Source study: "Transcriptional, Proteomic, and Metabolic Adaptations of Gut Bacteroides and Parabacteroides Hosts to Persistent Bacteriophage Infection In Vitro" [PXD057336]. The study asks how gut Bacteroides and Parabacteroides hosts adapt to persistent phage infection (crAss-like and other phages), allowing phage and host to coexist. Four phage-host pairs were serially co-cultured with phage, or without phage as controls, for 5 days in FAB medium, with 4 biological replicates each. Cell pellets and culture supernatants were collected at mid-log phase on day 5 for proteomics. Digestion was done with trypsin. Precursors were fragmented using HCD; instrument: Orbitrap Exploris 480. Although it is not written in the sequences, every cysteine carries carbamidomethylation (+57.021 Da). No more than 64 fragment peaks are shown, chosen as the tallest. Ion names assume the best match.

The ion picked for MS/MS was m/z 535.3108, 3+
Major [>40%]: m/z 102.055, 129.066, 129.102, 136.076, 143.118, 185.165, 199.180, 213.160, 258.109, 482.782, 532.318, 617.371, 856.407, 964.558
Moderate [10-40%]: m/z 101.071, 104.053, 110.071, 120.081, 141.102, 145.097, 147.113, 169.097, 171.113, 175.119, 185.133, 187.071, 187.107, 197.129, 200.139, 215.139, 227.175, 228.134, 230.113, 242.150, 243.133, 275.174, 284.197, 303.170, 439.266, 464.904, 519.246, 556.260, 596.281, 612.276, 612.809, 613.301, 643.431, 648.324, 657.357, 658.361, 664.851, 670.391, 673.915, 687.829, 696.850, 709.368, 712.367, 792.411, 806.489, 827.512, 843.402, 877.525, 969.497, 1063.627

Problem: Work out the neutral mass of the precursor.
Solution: Using (m/z − 1.00728) × 3, the mass is 1602.911 Da.

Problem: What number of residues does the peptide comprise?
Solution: Number of residues: 15.

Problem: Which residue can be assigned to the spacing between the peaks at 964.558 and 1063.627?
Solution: A residue mass of 99.068, that of valine (V), matches the observed gap of 99.069.

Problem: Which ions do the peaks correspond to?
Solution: 175.119 y(1), 643.431 y(5), 806.489 y(6), 877.525 y(7), 439.266 y(7)^2, 964.558 y(8), 482.782 y(8)^2, 1063.627 y(9), 532.318 y(9)^2, 617.371 y(11)^2, 673.915 y(12)^2, 129.066 b(2), 258.109 b(3), 200.139 y(3)-NH3^2, 101.071 a(2), 230.113 a(3), 284.197 int LGI, 102.055 immonium E, 136.076 immonium Y

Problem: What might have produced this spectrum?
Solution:
  AGELGIVSAYNIIKR, secure, 99%